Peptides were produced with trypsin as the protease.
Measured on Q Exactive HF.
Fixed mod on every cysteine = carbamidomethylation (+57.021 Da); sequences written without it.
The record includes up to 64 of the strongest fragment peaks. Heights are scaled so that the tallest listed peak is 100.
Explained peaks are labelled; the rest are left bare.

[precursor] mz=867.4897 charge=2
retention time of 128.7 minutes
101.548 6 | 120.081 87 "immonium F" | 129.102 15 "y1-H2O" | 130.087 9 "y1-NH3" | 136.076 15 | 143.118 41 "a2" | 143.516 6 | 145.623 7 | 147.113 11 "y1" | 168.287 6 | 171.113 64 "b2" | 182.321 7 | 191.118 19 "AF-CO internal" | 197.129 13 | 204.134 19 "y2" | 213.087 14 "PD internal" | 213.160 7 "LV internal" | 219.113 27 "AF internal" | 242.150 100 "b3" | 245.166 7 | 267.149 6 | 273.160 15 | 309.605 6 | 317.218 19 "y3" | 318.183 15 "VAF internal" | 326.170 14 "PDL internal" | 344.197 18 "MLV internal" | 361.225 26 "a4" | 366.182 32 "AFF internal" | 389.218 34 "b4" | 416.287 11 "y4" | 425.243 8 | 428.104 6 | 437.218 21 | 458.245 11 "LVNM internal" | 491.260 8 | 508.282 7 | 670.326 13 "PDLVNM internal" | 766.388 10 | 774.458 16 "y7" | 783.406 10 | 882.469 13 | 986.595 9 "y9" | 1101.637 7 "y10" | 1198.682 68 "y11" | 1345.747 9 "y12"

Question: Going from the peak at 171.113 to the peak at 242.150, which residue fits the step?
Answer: The distance between the peaks is 71.037, which fits the residue mass of alanine (A), 71.037.

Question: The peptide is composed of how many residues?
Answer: The peptide is 16 residues long.

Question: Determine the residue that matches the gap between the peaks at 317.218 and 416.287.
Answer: Gap of 99.069 observed, consistent with residue mass 99.068 for valine (V).

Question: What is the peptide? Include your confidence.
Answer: {"AVAFFPDLVNMLVLGK": "near certain, 99%"}

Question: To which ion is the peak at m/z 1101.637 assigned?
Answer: Peak at m/z 1101.637, assigned y10: the last 10 residues (DLVNMLVLGK), charge 1+.

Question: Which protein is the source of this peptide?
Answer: Protein-arginine deiminase type-3 (Padi3, Q9Z184), residues 580 to 595.